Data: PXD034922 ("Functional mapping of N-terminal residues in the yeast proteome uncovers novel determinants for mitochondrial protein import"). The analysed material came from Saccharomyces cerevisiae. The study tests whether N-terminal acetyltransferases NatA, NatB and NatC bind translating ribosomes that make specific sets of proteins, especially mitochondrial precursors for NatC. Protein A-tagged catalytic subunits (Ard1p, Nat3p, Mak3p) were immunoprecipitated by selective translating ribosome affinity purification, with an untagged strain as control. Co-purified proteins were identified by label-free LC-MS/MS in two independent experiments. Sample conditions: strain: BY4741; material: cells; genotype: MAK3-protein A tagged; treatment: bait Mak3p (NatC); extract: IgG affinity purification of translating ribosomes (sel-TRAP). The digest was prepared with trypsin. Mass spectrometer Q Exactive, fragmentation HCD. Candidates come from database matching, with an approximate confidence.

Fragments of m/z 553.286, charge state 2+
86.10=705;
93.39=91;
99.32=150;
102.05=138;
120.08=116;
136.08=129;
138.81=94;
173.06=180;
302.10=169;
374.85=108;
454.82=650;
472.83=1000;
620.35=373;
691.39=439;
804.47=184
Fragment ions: 86.10 (immonium L/I), 102.05 (immonium E), 120.08 (immonium F), 173.06 (b(2)), 302.10 (b(3)), 620.35 (y(5)), 691.39 (y(6)), 804.47 (y(7))
Candidate: DGELAANFLR
Posterior probability: 0.90
Close rivals: n/a
Mods: none
Monoisotopic mass: 1104.5564 Da
Bonds covered: 4 of 9
Protein: RING finger protein ETP1 (ETP1, P38748)
Measured neutral mass: 1104.557 Da
Order taken from the database: D1-G2, A6-R10